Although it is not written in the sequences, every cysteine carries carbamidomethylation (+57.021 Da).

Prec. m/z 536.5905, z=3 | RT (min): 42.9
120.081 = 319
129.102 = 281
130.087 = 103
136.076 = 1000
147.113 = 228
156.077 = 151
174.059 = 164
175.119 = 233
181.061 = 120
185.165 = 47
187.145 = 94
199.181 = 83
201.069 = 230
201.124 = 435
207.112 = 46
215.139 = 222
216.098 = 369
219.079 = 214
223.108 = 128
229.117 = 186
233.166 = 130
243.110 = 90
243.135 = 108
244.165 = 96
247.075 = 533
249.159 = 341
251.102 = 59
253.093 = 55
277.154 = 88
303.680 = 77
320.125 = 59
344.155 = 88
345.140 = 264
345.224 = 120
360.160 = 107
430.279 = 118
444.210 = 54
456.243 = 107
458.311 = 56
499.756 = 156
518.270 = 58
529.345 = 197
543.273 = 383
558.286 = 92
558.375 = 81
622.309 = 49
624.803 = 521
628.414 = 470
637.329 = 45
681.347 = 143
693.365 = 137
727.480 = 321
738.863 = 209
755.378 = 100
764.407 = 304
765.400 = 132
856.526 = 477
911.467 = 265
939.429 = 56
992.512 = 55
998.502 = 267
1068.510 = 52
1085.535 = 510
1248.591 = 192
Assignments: 136.076 Y immonium, 247.075 b_2, 624.803 y_10²⁺, 1085.535 y_9, 201.124 internal-DI-CO, 543.273 y_9²⁺, 249.159 internal-IY-CO, 120.081 F immonium, 764.407 y_6, 129.102 y_1-H2O, 998.502 y_8, 911.467 y_7, 147.113 y_1, 219.079 a_2, 738.863 y_12²⁺, 1248.591 y_10, 229.117 internal-DI, 499.756 y_8²⁺, 681.347 y_11²⁺, 693.365 y_5, 223.108 internal-YS-CO, 456.243 y_7²⁺, 360.160 b_3, 130.087 y_1-NH3, 277.154 internal-IY, 251.102 internal-YS, 1068.510 y_9-NH3
Matches:
* MDIYSSFANRFEK, probability 99%
Formula: C72H106N18O22S | Matched intensity: 58% | Bond coverage: 9 of 12 | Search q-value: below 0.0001 | Order taken from the database: N9-E12

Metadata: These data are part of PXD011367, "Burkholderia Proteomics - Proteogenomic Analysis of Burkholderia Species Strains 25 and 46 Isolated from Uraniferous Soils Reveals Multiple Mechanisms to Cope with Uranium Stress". Material from Burkholderia sp. H5.7(2011) was analysed. Recorded for this sample: strain: SRS-46; genome: SAMN08567954; material: cells; treatment: uranyl nitrate; dose: 1000 µM uranium; time: 1 day; medium: 4 M medium with 0.04% yeast extract. The enzyme used for digestion was trypsin. Instrument for these spectra: Q Exactive.